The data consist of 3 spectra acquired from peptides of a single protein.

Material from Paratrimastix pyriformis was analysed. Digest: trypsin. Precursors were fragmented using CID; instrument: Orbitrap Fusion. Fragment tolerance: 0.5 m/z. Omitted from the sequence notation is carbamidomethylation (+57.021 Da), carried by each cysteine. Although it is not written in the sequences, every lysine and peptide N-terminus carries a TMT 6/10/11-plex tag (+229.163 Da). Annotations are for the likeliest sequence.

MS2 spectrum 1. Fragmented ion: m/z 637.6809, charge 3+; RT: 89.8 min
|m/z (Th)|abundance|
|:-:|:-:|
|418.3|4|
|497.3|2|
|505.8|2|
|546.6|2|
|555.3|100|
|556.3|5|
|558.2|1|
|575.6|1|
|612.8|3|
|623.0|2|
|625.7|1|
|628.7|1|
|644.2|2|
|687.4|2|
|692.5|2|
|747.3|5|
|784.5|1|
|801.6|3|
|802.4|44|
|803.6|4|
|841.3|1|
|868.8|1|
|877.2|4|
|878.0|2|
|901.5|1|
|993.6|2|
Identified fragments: y3 418.3, y5 644.2, y9++ 555.3, y10++ 612.8, b5 802.4, b11++ 747.3, b5 isotope 803.6
Candidate sequences: {"TQVEDVPLRPEWGR": 0.99}

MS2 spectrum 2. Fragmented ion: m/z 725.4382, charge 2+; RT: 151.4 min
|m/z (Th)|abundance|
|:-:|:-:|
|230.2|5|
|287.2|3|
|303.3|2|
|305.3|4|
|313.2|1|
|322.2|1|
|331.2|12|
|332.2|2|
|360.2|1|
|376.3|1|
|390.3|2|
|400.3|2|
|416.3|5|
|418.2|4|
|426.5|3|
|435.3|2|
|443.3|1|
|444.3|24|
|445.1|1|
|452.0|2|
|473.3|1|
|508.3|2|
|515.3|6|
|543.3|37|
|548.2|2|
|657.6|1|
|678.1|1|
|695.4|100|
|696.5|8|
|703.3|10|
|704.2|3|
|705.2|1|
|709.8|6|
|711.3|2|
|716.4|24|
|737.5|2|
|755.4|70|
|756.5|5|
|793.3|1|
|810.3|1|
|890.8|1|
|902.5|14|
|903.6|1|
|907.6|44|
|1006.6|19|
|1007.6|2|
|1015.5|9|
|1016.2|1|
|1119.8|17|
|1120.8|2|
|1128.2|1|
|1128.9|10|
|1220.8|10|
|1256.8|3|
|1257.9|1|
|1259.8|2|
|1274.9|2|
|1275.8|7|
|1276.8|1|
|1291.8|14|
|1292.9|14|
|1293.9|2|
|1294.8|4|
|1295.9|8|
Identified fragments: y2 322.2, y3 435.3, y5 695.4, y7 907.6, y8 1006.6, y9 1119.8, b1 331.2, b2 444.3, b3 543.3, b5 755.4, b6 902.5, b7 1015.5, b8 1128.9, b9 1275.8, y2-NH3 305.3, y3-NH3 418.2, a2 416.3, a3 515.3, precursor-H2O++ 716.4, b2 isotope 445.1, y5 isotope 696.5, b5 isotope 756.5, b6 isotope 903.6, y8 isotope 1007.6, y9 isotope 1120.8, b9 isotope 1276.8
Candidate sequences: {"TIVPDFILFR": 0.99}

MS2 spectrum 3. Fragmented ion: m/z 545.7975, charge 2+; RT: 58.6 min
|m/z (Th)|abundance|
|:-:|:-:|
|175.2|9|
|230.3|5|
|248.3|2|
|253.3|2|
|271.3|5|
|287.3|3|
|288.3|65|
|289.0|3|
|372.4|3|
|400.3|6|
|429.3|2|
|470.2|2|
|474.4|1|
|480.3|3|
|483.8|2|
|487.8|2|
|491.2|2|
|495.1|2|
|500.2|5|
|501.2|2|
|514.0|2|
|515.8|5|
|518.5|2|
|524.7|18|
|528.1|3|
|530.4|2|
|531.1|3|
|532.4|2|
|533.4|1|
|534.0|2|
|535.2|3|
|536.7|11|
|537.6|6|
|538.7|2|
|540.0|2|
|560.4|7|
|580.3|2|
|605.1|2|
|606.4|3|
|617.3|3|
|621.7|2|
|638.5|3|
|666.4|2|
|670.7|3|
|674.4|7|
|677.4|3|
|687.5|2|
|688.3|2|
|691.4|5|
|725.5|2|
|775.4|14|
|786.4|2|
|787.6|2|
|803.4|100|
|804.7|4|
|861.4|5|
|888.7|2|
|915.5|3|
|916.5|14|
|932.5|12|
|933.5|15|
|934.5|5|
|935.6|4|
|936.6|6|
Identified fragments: y1 175.2, y2 288.3, y6 691.4, b1 287.3, b2 400.3, b3 560.4, b6 803.4, b7 916.5, y2-NH3 271.3, a2 372.4, a3 532.4, a6 775.4, precursor-H2O++ 536.7
Candidate sequences: {"GLCGGELR": 0.99}

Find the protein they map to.
Synapsin Ia (PAPYR_9103, A0ABQ8U993).

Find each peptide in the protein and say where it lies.
TIVPDFILFR (89-98), GLCGGELR (259-266), TQVEDVPLRPEWGR (335-348).

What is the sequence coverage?
Residue count: 32 covered of 519 total (6%).